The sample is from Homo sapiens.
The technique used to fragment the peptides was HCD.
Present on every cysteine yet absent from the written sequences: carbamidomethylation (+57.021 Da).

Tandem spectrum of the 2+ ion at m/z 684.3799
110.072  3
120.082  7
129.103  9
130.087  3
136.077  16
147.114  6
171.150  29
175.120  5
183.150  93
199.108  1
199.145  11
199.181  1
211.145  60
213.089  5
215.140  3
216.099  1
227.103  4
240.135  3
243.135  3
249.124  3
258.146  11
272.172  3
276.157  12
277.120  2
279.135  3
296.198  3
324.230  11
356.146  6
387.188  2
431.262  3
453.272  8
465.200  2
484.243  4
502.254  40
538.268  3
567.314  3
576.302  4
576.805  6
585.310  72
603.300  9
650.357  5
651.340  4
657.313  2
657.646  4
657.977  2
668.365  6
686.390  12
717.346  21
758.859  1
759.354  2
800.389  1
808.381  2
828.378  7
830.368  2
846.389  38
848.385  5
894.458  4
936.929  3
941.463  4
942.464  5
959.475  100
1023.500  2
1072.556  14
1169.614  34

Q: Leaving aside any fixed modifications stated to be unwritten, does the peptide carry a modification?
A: None to report.

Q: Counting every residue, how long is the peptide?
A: Peptide length = 12 residues.

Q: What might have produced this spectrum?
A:
* VVPIIENTPEEK [confident, 99%]

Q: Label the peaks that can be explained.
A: y1 147.114, y2 276.157, y4 502.254, y5 603.300, y6 717.346, y7 846.389, y8 959.475, y9 1072.556, y10 1169.614, y10 2+ 585.310, b2 199.145, b3 296.198, y1-H2O 129.103, y1-NH3 130.087, y2-H2O 258.146, y3-H2O 387.188, y4-H2O 484.243, y7-H2O 828.378, y8-H2O 941.463, y10-H2O 2+ 576.302, a2 171.150, internal PI-CO 183.150, internal TP 199.108, internal PI 211.145, internal IE-CO 215.140, internal NT 216.099, internal PE 227.103, internal IE 243.135, internal PII 324.230, internal PEE 356.146, internal PIIE 453.272, internal PIIEN 567.314, internal PIIENT 668.365